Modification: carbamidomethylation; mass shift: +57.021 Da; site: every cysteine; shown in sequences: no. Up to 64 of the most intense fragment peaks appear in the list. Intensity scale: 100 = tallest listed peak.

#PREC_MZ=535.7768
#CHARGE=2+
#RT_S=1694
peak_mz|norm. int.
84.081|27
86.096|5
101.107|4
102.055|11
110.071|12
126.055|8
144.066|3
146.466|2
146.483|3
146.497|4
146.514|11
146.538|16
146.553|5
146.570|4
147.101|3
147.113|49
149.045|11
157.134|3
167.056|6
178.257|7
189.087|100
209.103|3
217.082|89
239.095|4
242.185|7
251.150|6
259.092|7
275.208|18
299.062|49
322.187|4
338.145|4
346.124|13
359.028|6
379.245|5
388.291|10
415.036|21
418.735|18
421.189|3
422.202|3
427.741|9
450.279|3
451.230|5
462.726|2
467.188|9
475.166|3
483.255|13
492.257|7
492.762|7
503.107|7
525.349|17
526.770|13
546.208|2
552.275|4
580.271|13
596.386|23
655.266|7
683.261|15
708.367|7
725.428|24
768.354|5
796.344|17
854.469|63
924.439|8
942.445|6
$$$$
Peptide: SEEEAHLKK, 99%
Modifications: none | Calculated mass: 1069.5404 Da | Mass error: -1.3 ppm | Explained intensity: 76% | Bond coverage: 8 of 8 | Order taken from the database: none
Fragment matches: y1 147.113 | y2 275.208 | y3 388.291 | y4 525.349 | y5 596.386 | y6 725.428 | y7 854.469 | y7 2+ 427.741 | y8 2+ 492.257 | b2 217.082 | b3 346.124 | b4 475.166 | b5 546.208 | b6 683.261 | b7 796.344 | b8 924.439 | b8 2+ 462.726 | y7-H2O 2+ 418.735 | y8-H2O 2+ 483.255 | a2 189.087 | a6 655.266 | a7 768.354 | precursor-H2O 2+ 526.770 | int(AH) 209.103 | int(LK) 242.185 | int(HL) 251.150 | int(EE) 259.092 | int(AHL) 322.187 | int(EAH) 338.145 | int(HLK) 379.245 | int(AHLK) 450.279 | int(EAHL) 451.230 | int(EEAH) 467.188 | Imm-K-NH3 84.081 | Imm-L/I 86.096 | Imm-K 101.107 | Imm-E 102.055 | Imm-H 110.071 | y8 2+ M+1 492.762

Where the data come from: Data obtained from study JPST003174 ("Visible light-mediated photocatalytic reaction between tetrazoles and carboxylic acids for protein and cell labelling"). Sample details: material: aldolase protein. Proteolysis: trypsin. Fragmented by HCD.